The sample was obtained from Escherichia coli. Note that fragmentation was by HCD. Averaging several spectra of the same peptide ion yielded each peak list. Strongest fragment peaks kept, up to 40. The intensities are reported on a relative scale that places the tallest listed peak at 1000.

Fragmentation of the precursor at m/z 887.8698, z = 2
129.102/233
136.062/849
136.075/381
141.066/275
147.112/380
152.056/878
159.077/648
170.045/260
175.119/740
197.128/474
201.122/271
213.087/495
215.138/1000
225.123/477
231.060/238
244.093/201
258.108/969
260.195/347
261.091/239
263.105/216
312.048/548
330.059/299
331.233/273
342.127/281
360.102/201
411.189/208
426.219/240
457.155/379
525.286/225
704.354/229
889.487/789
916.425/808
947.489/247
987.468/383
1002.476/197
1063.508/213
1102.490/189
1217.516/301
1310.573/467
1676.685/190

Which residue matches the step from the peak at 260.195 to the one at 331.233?
Spacing 71.038 -> alanine (A), residue mass 71.037.

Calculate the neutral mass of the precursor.
1773.725 Da, found by subtracting 1.00728 from the m/z and multiplying the difference by 2.

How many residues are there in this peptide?
Number of residues: 16.

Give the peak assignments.
y1 147.112
y2 260.195
y3 331.233
y6 704.354
y8 916.425
y9 987.468
y10 1102.490
y11 1217.516
b2 225.123
b4 411.189
y1-H2O 129.102
a2 197.128
internal PDE 342.127
internal DEN[Deamidated] 360.102
internal PDEN[Deamidated] 457.155

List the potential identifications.
E[Glu->pyro-Glu]LGEM[Oxidation]DDAPDEN[Deamidated]EALK - confident

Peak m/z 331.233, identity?
m/z 331.233: y3, the last 3 residues (ALK), charge 1+.

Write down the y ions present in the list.
y1, y2, y3, y6, y8, y9, y10 and y11.

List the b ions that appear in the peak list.
b2 and b4.

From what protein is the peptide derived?
Lon protease (lon, P0A9M0), residues 240 to 255.